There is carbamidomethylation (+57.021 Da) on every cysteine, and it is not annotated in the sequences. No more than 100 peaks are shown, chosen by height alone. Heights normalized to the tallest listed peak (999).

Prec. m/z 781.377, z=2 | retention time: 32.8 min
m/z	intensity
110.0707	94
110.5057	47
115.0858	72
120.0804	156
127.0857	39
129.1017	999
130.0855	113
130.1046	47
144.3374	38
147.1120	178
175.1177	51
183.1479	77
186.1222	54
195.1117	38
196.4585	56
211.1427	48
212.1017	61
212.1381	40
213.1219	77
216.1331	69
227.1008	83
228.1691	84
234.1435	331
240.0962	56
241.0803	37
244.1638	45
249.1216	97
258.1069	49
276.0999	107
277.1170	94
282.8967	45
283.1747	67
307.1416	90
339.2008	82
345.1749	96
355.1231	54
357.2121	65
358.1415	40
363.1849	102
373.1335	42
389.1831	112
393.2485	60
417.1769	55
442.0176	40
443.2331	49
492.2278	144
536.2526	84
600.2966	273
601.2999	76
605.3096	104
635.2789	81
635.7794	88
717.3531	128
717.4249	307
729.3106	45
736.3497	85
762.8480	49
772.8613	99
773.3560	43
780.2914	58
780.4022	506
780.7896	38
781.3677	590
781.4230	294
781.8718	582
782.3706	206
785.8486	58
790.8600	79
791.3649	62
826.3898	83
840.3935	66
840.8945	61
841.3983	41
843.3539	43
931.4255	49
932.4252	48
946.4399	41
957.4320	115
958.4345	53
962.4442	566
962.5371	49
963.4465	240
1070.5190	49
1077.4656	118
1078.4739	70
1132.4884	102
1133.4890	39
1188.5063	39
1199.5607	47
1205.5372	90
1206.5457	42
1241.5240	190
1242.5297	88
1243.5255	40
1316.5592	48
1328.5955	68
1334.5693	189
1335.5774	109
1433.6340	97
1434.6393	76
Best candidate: KVEQDPEMLEESK (0.99)
Mods: none | Molecular formula: C65H108N16O26S | Monoisotopic mass: 1560.7341 Da | Bonds covered: 11 of 12 | Source protein: Envoplakin-like (LOC115575925, A0A671U1Y1) | Species: Sparus aurata
Fragment assignments: 129.10: y1-H2O+, 130.09: y1-NH3+, 130.10: y1-H2O+ M+1, 147.11: y1+, 211.14: b2-NH3+, 216.13: y2-H2O+, 227.10: PE internal, 228.17: b2+, 234.14: y2+, 240.10: EQ-H2O internal, 258.11: EQ internal, 339.20: b3-H2O+, 345.17: y3-H2O+, 355.12: EQD-H2O internal, 357.21: b3+, 358.14: PEM internal, 363.18: y3+, 373.13: EQD internal, 492.23: y4+, 600.30: b5+, 601.30: b5+ M+1, 605.31: y5+, 729.31: PEMLEE internal, 736.35: y6+, 772.86: precursor-NH3++, 773.36: precursor-NH3++ M+1, 781.37: precursor++, 781.87: precursor++ M+1, 782.37: precursor++ M+2, 826.39: b7+, 957.43: b8+, 958.43: b8+ M+1, 962.44: y8+, 963.45: y8+ M+1, 1070.52: b9+, 1077.47: y9+, 1078.47: y9+ M+1, 1188.51: y10-NH3+, 1199.56: b10+, 1205.54: y10+, 1206.55: y10+ M+1, 1316.56: y11-H2O+, 1328.60: b11+, 1334.57: y11+, 1335.58: y11+ M+1, 1433.63: y12+, 1434.64: y12+ M+1

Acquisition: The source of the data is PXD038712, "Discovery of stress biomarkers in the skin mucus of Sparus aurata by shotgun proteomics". The specimen is from Sparus aurata. Conditions of this sample: material: skin mucus; treatment: hypoxia. Proteolysis was carried out with trypsin. Measured on Q Exactive.